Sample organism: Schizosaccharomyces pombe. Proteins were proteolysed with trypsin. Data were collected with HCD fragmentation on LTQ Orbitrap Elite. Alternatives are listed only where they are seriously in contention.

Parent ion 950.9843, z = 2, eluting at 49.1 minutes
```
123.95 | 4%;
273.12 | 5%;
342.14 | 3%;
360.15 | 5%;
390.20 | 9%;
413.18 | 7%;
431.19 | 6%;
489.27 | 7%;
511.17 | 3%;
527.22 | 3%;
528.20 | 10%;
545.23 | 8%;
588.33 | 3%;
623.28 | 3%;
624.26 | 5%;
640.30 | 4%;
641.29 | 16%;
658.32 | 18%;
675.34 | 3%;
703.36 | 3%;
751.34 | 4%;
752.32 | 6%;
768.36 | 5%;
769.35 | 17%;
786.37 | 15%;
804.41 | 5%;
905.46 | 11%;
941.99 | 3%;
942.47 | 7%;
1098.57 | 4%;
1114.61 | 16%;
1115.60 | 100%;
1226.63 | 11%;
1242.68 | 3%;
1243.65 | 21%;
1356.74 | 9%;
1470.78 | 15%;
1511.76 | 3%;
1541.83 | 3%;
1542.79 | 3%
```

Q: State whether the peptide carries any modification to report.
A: Yes. Modification entry: deamidation on N13.

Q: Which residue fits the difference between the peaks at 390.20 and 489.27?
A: Spacing 99.07 -> valine (V), residue mass 99.07.

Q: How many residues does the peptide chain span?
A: Length: 18 residues.

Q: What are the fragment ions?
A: y(3)+ +NEK at 390.20; y(4)+ +V at 489.27; y(5)+ +V at 588.33; y(6)+ +N(deam) at 703.36; y(7)+ +T at 804.41; y(8)+ +T at 905.46; y(10)+ +PI at 1115.60; y(11)+ +Q at 1243.65; y(12)+ +L at 1356.74; y(13)+ +N at 1470.78; y(14)+ +A at 1541.83; b(3)+ +SAN at 273.12; b(4)+ +S at 360.15; b(5)+ +A at 431.19; b(6)+ +N at 545.23; b(7)+ +L at 658.32; b(8)+ +Q at 786.37; b(15)+ at 1511.76; y(10)-NH3+ at 1098.57; y(11)-NH3+ at 1226.63; b(4)-H2O+ at 342.14; b(5)-H2O+ at 413.18; b(6)-H2O+ at 527.22; b(6)-NH3+ at 528.20; b(7)-H2O+ at 640.30; b(7)-NH3+ at 641.29; b(8)-H2O+ at 768.36; b(8)-NH3+ at 769.35; prec-NH3++ at 942.47

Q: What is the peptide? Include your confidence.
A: SANSANLQPITTN(deam)VVNEK
Match confidence: almost certain, 99%
Alternatives: none

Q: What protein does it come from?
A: Pre-mRNA-splicing factor cwf28 (cwf28, O43031), residues 152 to 169.

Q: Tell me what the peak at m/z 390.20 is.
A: The peak at m/z 390.20 comes from y(3)+, that is, the last 3 residues (NEK), charge 1+.

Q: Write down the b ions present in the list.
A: b3, b4, b5, b6, b7, b8 and b15.